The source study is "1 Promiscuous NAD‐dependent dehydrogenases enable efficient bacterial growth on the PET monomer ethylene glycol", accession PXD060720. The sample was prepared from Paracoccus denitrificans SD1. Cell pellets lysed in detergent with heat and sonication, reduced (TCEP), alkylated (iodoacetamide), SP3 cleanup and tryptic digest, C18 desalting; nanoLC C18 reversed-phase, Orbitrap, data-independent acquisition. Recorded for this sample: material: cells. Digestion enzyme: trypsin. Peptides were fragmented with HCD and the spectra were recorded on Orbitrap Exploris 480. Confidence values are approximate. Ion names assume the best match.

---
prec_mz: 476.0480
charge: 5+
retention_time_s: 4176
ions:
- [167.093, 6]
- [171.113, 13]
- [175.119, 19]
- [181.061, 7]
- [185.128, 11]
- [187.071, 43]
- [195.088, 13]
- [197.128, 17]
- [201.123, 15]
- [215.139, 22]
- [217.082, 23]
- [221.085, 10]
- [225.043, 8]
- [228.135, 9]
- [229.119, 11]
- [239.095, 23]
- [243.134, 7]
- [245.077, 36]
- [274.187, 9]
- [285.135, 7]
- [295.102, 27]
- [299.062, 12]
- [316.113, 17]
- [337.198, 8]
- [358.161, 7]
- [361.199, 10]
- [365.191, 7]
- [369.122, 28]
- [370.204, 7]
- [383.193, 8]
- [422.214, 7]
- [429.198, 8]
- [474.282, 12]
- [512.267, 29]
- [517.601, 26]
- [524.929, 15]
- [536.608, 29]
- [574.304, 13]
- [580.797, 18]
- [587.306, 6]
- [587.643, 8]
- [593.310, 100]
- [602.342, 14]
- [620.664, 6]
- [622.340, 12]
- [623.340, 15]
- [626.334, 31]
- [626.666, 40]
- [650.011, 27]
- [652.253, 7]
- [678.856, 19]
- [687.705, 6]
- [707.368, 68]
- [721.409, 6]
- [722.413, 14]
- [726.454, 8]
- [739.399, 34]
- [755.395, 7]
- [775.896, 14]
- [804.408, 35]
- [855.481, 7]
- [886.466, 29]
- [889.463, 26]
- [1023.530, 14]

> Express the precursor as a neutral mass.
2375.204 Da [(m/z − 1.00728) × 5].

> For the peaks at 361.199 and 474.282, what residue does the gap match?
The gap comes to 113.083. The residue that fits is leucine or isoleucine (L/I), residue mass 113.084.

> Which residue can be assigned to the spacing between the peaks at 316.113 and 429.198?
gap=113.085; residue=leucine or isoleucine (L/I); residue mass=113.084

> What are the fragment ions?
175.119 = y1; 361.199 = y2; 474.282 = y3; 602.342 = y4; 739.399 = y5; 370.204 = y5++; 886.466 = y6; 1023.530 = y7; 512.267 = y7++; 580.797 = y8++; 678.856 = y10++; 707.368 = y11++; 775.896 = y12++; 517.601 = y12+++; 804.408 = y13++; 536.608 = y13+++; 574.304 = y14+++; 889.463 = y15++; 593.310 = y15+++; 626.334 = y16+++; 650.011 = y17+++; 687.705 = y18+++; 187.071 = b2; 316.113 = b3; 429.198 = b4; 167.093 = int(GH-CO); 171.113 = int(AV); 185.128 = int(LA); 195.088 = int(GH); 197.128 = int(PV); 215.139 = int(EL-CO); 217.082 = int(DE-CO); 228.135 = int(AVG); 243.134 = int(EL); 245.077 = int(DE); 285.135 = int(HF); 358.161 = int(DEL); 365.191 = int(GLGH); 626.666 = y16+++ iso1

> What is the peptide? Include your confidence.
ADELAVGLGHGPVHHFHQLWR (0.99)

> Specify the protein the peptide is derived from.
hydroxymethylpyrimidine kinase (Pden_0042, A1AY15), residues 262 to 282.

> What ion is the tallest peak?
m/z 593.310 = y15+++; the last 15 residues (GLGHGPVHHFHQLWR), charge 3+.